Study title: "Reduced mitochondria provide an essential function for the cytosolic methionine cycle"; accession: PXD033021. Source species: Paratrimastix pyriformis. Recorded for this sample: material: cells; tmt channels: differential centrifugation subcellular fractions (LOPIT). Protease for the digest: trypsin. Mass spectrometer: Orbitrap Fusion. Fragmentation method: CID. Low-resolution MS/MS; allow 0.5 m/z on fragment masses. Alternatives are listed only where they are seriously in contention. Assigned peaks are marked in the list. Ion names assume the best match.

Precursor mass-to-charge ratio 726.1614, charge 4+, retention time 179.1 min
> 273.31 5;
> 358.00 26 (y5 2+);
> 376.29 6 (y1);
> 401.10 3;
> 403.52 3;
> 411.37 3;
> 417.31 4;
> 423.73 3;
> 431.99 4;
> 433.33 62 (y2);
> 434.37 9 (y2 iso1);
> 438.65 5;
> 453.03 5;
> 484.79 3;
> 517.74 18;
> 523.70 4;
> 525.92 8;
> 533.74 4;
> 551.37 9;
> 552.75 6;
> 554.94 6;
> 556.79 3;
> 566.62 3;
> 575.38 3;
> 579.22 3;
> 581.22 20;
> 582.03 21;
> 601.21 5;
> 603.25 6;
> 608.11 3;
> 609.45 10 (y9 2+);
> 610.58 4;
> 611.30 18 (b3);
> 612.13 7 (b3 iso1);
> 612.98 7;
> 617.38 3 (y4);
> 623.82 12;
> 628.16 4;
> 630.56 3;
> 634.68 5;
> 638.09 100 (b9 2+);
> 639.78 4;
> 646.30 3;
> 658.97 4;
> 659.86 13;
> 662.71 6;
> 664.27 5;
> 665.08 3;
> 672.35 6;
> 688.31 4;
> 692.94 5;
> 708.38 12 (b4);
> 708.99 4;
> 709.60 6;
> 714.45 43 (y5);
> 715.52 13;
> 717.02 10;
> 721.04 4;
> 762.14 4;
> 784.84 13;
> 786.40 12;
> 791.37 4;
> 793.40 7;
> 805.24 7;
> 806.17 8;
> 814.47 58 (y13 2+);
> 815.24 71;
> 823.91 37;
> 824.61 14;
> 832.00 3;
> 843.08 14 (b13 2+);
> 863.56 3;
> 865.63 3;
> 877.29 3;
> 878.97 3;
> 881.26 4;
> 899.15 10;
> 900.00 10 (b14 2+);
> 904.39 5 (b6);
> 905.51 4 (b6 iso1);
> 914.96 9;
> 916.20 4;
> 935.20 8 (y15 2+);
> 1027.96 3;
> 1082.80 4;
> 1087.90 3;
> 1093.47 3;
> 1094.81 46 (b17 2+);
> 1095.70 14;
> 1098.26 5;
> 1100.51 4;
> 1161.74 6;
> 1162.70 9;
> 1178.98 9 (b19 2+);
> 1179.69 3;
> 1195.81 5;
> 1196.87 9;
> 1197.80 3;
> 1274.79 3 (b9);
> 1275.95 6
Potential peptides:
1) (tmt)-SMYPPVEQIPTIVLENFPALGK(tmt) 0.99
Matched intensity: 44% | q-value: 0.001 | Taxon: Paratrimastix pyriformis | Specificity: one end was not made by the enzyme | Order taken from the database: S1-Y3, P5-V6, Q8-I9, P10-V13, E15-F17